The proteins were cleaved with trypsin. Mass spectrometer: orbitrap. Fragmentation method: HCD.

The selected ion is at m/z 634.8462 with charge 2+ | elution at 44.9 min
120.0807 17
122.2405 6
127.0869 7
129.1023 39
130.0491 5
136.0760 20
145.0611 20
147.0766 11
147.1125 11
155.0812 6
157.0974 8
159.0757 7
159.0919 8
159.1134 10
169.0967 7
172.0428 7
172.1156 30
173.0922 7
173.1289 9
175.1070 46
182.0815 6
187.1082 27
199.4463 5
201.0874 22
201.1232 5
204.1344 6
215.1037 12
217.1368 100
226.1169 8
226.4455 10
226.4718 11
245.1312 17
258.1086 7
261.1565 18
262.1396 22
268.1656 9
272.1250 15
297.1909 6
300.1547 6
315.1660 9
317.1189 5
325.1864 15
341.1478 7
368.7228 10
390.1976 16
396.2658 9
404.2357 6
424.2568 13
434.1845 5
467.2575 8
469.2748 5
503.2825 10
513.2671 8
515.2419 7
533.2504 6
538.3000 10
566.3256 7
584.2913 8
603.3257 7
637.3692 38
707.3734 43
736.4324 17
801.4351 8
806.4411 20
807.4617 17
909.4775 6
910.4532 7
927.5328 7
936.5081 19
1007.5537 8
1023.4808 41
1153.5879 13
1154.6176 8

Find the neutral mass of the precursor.
1267.678 Da, which is the difference m/z − 1.00728 multiplied by 2.

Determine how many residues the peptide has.
It contains 15 residues.

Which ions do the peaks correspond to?
175.11 y2
262.14 y3
533.25 y6
157.10 b2
325.19 b4
424.26 b5
566.33 b7
637.37 b8
736.43 b9
807.46 b10
936.51 b11
1007.55 b12
315.17 y4-H2O
515.24 y6-H2O
129.10 a2
297.19 a4
226.12 int GPA
268.17 int PAV
272.13 int AEA
300.15 int VAE

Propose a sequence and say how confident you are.
VGPAVAAAVAEASGV
ID confidence: confident, 99%